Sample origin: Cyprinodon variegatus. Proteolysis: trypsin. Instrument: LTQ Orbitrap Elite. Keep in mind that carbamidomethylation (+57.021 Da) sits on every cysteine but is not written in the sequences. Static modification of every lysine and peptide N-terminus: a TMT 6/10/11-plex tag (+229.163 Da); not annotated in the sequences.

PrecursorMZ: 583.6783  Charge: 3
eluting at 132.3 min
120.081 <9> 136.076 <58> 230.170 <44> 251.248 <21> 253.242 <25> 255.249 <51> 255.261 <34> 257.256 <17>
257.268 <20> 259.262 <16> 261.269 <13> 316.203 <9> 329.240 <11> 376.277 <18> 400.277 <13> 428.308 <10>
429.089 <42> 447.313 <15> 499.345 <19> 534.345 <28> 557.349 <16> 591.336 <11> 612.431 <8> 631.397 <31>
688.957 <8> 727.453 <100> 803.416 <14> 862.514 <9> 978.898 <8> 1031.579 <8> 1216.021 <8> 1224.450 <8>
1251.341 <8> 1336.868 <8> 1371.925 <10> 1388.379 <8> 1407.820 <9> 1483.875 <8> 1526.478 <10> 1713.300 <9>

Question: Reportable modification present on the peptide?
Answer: Nope.

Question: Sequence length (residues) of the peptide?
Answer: 12 residues long.

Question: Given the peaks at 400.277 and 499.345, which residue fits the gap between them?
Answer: They sit 99.068 apart, and that matches valine (V) (residue mass 99.068).

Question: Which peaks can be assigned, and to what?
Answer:
m/z 136.076: imm(Y)
m/z 230.170: whole tag
m/z 316.203: y4++
m/z 329.240: b1
m/z 376.277: y1
m/z 400.277: b2
m/z 447.313: y2
m/z 499.345: b3
m/z 534.345: y3
m/z 612.431: b4
m/z 631.397: y4
m/z 727.453: b5

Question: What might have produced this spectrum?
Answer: VAVLDYVEPSAK
Probability correct: 99%

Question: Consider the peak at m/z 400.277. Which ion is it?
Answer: m/z 400.277, ion b2, the first 2 residues (VA), charge 1+.

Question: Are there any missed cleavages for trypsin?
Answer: No, none.

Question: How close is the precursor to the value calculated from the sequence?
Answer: The calculated m/z equals 583.6781; accordingly, the error equals +0.3 ppm.